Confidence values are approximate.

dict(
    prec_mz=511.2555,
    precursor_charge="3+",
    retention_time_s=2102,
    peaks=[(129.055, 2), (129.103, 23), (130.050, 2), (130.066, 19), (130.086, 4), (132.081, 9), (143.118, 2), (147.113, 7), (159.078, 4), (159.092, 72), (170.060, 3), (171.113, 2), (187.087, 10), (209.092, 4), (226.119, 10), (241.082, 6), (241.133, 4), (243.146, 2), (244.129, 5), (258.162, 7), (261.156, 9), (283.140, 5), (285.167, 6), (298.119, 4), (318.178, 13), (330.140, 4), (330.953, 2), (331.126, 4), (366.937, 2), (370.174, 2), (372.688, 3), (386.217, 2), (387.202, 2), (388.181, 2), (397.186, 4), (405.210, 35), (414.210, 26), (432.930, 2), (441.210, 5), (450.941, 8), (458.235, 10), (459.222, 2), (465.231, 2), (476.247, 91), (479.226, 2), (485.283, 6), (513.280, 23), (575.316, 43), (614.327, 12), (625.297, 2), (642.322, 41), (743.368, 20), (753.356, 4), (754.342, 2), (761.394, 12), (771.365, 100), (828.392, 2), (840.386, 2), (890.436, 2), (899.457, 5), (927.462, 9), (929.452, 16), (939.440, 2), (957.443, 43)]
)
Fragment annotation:
147.113  y(1)
261.156  y(2)
318.178  y(3)
405.210  y(4)
476.247  y(5)
575.316  y(6)
761.394  y(7)
890.436  y(8)
285.167  b(2)
414.210  b(3)
513.280  b(4)
642.322  b(5)
771.365  b(6)
957.443  b(7)
479.226  b(7)^2
129.103  y(1)-H2O
130.086  y(1)-NH3
243.146  y(2)-H2O
244.129  y(2)-NH3
387.202  y(4)-H2O
388.181  y(4)-NH3
458.235  y(5)-H2O
459.222  y(5)-NH3
372.688  y(7)-NH3^2
397.186  b(3)-NH3
625.297  b(5)-NH3
753.356  b(6)-H2O
754.342  b(6)-NH3
939.440  b(7)-H2O
386.217  a(3)
485.283  a(4)
614.327  a(5)
743.368  a(6)
929.452  a(7)
143.118  int. VA-CO
159.078  int. AS
171.113  int. VA
330.140  int. ASGN
159.092  imm W
Suggested sequence: RQEVEEWVASGNK (confidence 0.99)
Mods: none | Formula: C65H102N20O23 | Precursor mass error: +1.3 ppm | Backbone bonds with an ion: 11 of 12 | Protein match: Bifunctional methylenetetrahydrofolate dehydrogenase/cyclohydrolase, mitochondrial (MTHFD2, P13995) | Location: 54-66 | Observed mass: 1530.745 Da | Residues the ladder does not order: R1-Q2

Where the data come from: The specimen is from Homo sapiens. Fragmented using HCD.